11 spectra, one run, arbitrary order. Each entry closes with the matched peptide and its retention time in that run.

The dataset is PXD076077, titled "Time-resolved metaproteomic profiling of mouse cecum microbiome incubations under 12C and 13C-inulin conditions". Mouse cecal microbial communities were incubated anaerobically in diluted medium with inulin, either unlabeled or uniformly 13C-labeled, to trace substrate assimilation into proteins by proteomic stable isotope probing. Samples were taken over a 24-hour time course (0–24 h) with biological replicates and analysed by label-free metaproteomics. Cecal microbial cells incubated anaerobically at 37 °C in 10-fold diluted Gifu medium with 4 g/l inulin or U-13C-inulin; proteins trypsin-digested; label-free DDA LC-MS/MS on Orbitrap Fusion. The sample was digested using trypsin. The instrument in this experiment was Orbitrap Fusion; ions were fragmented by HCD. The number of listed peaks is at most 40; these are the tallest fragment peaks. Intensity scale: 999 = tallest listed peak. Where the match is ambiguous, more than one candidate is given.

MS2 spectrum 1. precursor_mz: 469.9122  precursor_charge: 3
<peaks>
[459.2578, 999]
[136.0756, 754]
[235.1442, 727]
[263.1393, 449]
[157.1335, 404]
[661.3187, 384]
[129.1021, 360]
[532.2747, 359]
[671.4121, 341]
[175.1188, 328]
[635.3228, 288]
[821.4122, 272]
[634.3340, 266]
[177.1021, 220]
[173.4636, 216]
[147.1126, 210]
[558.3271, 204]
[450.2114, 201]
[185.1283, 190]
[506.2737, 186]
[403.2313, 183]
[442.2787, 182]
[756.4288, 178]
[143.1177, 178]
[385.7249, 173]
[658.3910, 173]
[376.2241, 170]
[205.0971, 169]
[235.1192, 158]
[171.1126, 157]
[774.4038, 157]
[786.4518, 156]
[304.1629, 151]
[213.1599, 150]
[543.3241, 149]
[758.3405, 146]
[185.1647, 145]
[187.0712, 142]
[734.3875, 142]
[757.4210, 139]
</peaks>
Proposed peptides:
1. HPNTIALEEVER (99%)
Interpreted peaks:
175.1188	y1
235.1192	b2
304.1629	y2
403.2313	y3
450.2114	b4
532.2747	y4
634.3340	b6
661.3187	y5
774.4038	y6
tR = 25.2 min

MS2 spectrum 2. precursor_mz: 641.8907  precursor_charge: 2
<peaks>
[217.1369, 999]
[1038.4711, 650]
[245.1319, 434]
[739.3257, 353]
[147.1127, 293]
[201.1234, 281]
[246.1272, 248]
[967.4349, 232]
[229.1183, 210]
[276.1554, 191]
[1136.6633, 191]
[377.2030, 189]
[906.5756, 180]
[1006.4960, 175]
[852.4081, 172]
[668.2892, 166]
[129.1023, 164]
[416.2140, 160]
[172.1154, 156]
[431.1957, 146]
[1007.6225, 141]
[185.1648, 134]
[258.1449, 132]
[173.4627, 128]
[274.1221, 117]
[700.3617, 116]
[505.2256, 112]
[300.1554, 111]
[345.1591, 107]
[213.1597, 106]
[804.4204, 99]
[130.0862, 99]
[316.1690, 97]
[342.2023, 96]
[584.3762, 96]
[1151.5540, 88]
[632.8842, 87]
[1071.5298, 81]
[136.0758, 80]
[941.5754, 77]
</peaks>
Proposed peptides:
1. DIILRPVVTEK (99%)
Interpreted peaks:
129.1023	y1-H2O
130.0862	y1-NH3
147.1127	y1
201.1234	a2
229.1183	b2
258.1449	y2-H2O
276.1554	y2
342.2023	b3
377.2030	y3
584.3762	y10++
632.8842	parent-H2O++
906.5756	b8
941.5754	y8
1007.6225	b9
1136.6633	b10
Another precursor seems to contribute: MLADIAYNDEK [z=2] - b2 245.1319, b3 316.1690, b4 431.1957, y4 505.2256, y5 668.2892, y6 739.3257, y7 852.4081, y8 967.4349, y9 1038.4711, y10 1151.5540
tR = 33.7 min

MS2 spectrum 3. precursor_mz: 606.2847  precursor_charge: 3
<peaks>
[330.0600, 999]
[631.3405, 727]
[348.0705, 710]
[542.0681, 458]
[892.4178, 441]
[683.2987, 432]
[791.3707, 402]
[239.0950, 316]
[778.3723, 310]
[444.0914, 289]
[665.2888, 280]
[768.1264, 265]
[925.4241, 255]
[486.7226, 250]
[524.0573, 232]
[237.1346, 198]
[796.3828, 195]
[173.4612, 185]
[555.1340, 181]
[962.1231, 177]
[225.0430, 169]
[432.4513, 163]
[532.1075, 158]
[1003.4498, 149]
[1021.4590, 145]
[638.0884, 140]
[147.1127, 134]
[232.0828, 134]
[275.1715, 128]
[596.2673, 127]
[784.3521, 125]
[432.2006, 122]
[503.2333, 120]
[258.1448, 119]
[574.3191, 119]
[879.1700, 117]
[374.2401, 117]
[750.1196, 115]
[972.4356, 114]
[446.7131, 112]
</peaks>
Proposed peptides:
1. VHTEESIETC(+57.02)GAEVQK (99%)
Interpreted peaks:
147.1127	y1
237.1346	b2
258.1448	y2-NH3
275.1715	y2
374.2401	y3
446.7131	y8++
574.3191	y5
596.2673	b5
631.3405	y6
665.2888	b6-H2O
683.2987	b6
778.3723	b7-H2O
791.3707	y7
796.3828	b7
892.4178	y8
925.4241	b8
1003.4498	y9-H2O
1021.4590	y9
tR = 16.5 min

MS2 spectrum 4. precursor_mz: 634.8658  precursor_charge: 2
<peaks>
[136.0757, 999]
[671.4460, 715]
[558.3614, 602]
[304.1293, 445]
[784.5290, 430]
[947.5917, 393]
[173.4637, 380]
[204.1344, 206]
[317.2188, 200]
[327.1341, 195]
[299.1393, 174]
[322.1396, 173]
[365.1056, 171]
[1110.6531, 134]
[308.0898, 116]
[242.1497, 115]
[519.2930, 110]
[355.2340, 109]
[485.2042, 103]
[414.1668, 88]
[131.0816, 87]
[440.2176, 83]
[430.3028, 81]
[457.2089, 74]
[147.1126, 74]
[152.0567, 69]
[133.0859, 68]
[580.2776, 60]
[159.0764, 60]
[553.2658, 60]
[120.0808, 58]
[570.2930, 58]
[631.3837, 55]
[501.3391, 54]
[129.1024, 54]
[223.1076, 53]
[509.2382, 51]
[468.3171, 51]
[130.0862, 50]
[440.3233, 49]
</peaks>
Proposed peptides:
1. ASYYLLGALLGK (99%)
Interpreted peaks:
129.1024	y1-H2O
130.0862	y1-NH3
131.0816	a2
136.0757	Imm-Y
147.1126	y1
159.0764	b2
204.1344	y2
242.1497	int LGA
299.1393	int YY-CO
304.1293	b3-H2O
317.2188	y3
322.1396	b3
327.1341	int YY
355.2340	int LLGA
414.1668	int SYY
430.3028	y4
440.2176	int YYL
457.2089	a4
485.2042	b4
501.3391	y5
558.3614	y6
580.2776	b5-H2O
671.4460	y7
784.5290	y8
947.5917	y9
1110.6531	y10
tR = 75.3 min

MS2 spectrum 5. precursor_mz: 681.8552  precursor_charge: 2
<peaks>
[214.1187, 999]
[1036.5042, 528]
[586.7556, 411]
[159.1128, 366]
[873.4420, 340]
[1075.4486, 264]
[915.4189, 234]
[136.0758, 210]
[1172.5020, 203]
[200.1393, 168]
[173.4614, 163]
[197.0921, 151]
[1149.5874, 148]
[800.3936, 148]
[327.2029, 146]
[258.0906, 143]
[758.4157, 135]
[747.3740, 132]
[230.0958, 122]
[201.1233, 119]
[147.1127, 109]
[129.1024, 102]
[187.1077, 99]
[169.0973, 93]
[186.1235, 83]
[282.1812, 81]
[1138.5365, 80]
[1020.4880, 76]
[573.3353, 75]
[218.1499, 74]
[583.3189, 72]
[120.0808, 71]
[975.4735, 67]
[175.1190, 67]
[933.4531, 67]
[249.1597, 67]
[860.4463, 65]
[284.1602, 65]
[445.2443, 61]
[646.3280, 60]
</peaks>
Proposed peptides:
1. VNIYDNANQLAK (99%)
Interpreted peaks:
129.1024	y1-H2O
136.0758	Imm-Y
147.1127	y1
186.1235	a2
197.0921	b2-NH3
200.1393	y2-H2O
201.1233	y2-NH3
214.1187	b2
218.1499	y2
327.2029	b3
573.3353	y5
758.4157	y7
873.4420	y8
1036.5042	y9
1149.5874	y10
tR = 32.3 min

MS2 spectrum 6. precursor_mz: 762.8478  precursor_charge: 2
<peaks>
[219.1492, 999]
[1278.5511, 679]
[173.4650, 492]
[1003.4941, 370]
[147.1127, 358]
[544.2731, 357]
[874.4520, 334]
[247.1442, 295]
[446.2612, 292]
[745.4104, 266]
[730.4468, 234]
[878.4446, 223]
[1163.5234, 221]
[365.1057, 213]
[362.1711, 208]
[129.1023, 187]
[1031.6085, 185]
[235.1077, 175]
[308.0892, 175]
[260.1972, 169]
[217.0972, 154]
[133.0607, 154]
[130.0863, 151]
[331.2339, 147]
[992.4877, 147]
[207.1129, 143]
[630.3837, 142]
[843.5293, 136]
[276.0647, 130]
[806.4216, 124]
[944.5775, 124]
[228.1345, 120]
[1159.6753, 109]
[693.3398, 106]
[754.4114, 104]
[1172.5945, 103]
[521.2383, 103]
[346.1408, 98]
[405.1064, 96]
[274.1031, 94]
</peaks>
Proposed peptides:
1. VFDC(+57.02)EEDAIDAIK (99%)
Interpreted peaks:
129.1023	y1-H2O
130.0863	y1-NH3
147.1127	y1
219.1492	a2
247.1442	b2
260.1972	y2
276.0647	int DC(+57.02)
331.2339	y3
362.1711	b3
405.1064	int DC(+57.02)E
446.2612	y4
630.3837	y6
745.4104	y7
874.4520	y8
1003.4941	y9
1163.5234	y10
1278.5511	y11
tR = 51.5 min

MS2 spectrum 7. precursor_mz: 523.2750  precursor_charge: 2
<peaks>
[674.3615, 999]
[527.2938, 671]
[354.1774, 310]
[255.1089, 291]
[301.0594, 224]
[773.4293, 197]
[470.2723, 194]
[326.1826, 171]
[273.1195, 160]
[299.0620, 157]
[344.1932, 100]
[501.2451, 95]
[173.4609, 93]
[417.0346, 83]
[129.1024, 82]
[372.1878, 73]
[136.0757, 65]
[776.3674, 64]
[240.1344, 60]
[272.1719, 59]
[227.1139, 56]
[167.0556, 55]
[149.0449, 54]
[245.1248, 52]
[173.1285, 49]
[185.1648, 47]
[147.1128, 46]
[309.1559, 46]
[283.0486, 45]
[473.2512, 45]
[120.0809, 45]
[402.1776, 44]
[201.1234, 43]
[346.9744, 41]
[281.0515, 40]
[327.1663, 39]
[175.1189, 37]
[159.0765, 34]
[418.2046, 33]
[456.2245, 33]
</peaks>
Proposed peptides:
1. GGGTVFGPTPR (99%)
Interpreted peaks:
120.0809	Imm-F
159.0765	int GT
173.1285	int TV-CO
175.1189	y1
201.1234	int TV
245.1248	a4
255.1089	b4-H2O
272.1719	y2
273.1195	b4
344.1932	a5
354.1774	b5-H2O
372.1878	b5
470.2723	y4
501.2451	b6-H2O
527.2938	y5
674.3615	y6
773.4293	y7
tR = 19.2 min

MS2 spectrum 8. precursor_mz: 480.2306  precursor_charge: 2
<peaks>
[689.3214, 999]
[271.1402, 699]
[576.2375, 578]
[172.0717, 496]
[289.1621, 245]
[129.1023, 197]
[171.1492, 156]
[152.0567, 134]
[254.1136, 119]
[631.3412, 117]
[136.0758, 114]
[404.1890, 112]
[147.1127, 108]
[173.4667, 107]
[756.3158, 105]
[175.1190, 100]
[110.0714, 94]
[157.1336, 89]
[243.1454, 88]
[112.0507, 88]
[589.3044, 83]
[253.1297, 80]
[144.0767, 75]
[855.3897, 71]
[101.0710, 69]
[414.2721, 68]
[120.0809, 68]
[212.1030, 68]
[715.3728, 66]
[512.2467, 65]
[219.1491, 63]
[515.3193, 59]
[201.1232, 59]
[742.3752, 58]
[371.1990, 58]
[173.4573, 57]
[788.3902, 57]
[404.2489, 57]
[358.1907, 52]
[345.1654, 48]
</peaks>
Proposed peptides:
1. NGVIGDDNR (99%)
Interpreted peaks:
144.0767	a2
172.0717	b2
175.1190	y1
243.1454	a3
253.1297	b3-H2O
254.1136	b3-NH3
271.1402	b3
289.1621	y2
345.1654	y6++
404.1890	y3
576.2375	y5
689.3214	y6
788.3902	y7
tR = 10.7 min

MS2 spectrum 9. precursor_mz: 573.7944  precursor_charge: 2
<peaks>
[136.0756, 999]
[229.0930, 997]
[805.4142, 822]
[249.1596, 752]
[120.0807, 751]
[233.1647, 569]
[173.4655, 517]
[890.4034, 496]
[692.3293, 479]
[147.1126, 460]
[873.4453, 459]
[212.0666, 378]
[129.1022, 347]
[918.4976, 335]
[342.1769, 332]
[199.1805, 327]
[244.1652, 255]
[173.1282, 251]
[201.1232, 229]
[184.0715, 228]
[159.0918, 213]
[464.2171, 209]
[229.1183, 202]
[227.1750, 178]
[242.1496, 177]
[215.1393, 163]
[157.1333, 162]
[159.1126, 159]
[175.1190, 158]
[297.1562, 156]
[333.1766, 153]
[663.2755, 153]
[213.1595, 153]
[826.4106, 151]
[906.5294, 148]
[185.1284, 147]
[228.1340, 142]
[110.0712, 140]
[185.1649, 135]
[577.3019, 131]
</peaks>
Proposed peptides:
1. NNIIDIMADK (99%)
Interpreted peaks:
129.1022	y1-H2O
147.1126	y1
212.0666	b2-NH3
229.0930	b2
333.1766	y3
342.1769	b3
464.2171	y4
577.3019	y5
692.3293	y6
805.4142	y7
918.4976	y8
tR = 48.8 min

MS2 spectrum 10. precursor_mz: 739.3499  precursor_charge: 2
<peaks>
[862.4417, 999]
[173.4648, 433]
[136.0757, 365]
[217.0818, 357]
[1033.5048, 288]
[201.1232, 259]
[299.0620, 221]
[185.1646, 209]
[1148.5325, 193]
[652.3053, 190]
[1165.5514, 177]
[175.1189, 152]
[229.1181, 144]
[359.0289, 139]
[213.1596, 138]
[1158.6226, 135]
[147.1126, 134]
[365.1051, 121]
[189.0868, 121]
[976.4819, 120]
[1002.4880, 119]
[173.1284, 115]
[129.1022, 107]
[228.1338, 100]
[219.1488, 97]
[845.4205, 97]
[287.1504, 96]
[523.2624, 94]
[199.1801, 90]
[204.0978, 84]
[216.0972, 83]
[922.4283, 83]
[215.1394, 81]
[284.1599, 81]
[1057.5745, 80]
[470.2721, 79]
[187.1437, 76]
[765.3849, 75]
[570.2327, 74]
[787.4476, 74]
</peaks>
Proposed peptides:
1. TDLDGNPIENSFR (99%)
Interpreted peaks:
175.1189	y1
189.0868	a2
201.1232	int DL-CO
217.0818	b2
229.1181	int DL
523.2624	y4
652.3053	y5
765.3849	y6
845.4205	y7-NH3
862.4417	y7
976.4819	y8
1033.5048	y9
1148.5325	y10
tR = 45.6 min

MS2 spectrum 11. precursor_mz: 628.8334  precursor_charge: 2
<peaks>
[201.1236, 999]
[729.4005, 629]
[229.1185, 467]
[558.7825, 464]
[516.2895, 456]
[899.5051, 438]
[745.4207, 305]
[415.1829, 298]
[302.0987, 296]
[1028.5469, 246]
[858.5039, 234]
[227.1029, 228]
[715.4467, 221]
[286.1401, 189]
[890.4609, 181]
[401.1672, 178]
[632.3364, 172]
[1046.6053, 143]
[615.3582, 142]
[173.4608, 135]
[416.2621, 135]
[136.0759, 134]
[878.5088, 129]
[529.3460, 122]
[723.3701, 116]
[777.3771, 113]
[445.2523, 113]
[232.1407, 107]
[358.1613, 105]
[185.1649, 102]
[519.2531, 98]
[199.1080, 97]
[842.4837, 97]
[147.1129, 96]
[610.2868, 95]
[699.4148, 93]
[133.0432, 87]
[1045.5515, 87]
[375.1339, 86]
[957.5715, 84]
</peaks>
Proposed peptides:
1. DIEGINVANVGR (99%)
Interpreted peaks:
201.1236	a2
229.1185	b2
232.1407	y2
358.1613	b3
415.1829	b4
445.2523	y4
516.2895	y5
615.3582	y6
723.3701	b7-H2O
729.4005	y7
842.4837	y8
899.5051	y9
1028.5469	y10
tR = 42.8 min